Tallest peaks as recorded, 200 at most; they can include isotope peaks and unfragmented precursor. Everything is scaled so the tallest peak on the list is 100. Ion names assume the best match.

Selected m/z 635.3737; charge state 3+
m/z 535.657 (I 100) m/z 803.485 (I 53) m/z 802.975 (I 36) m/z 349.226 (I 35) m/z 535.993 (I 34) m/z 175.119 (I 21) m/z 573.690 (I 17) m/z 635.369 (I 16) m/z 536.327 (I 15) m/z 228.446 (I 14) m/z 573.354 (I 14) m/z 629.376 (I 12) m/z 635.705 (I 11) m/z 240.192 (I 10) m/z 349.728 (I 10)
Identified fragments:
mz,ion
175.119,y1
349.226,y6²⁺
802.975,y14²⁺
535.657,y14³⁺
573.354,y15³⁺
629.376,prec-H2O³⁺
349.728,y6²⁺ 13C
535.993,y14³⁺ 13C
536.327,y14³⁺ 13C2
573.690,y15³⁺ 13C
Peptide: ADLPALLDRLEPVVARR - uncertain
Precursor neutral mass: 1903.099 Da

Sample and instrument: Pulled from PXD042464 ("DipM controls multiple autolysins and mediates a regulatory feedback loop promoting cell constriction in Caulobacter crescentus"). The specimen is from Caulobacter vibrioides. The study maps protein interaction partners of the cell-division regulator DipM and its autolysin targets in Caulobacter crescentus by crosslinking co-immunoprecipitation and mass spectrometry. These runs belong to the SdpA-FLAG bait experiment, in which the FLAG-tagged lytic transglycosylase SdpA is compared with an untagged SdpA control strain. Experimental condition: strain: NA1000 derivative; material: cells; extract: anti-FLAG co-immunoprecipitation after formaldehyde crosslinking. Enzyme: trypsin. Tandem mass spectra were obtained on Q Exactive Plus by means of HCD fragmentation.